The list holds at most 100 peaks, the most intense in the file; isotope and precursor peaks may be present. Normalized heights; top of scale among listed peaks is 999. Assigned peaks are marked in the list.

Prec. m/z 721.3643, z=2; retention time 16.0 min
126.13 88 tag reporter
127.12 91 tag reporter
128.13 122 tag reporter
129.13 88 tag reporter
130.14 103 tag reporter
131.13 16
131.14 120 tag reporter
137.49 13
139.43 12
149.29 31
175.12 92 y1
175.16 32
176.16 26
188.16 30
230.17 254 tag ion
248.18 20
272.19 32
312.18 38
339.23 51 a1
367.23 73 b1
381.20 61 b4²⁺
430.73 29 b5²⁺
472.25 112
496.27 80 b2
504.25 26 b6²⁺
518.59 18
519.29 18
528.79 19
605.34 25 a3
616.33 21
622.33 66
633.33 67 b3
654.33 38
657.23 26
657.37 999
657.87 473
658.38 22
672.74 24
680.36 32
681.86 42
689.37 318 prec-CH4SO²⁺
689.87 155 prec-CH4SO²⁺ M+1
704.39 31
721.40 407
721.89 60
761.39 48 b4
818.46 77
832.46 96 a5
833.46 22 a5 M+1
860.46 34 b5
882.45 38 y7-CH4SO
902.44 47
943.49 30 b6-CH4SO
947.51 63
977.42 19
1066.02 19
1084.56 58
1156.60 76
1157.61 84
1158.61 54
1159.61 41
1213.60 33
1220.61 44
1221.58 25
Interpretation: (tmt)-HEHQVM(ox)LM(ox)R
Estimated confidence: high, 99%
Mods: a TMT 6/10/11-plex tag on the N-terminus, oxidation on M6 and oxidation on M8
Elemental formula: C57[13C]4H101N18[15N]O17S2
Mass error: -2.0 ppm
Matched intensity: 39%
Observed mass: 1440.714 Da

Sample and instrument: Species in the dataset: Homo sapiens and Mus musculus. Experimental condition: method: TMT isobaric labelling, high pH reversed-phase fractionation, nanoLC-MS/MS DDA; fraction: fraction 7. For digestion, trypsin was used. Fragmentation method: HCD.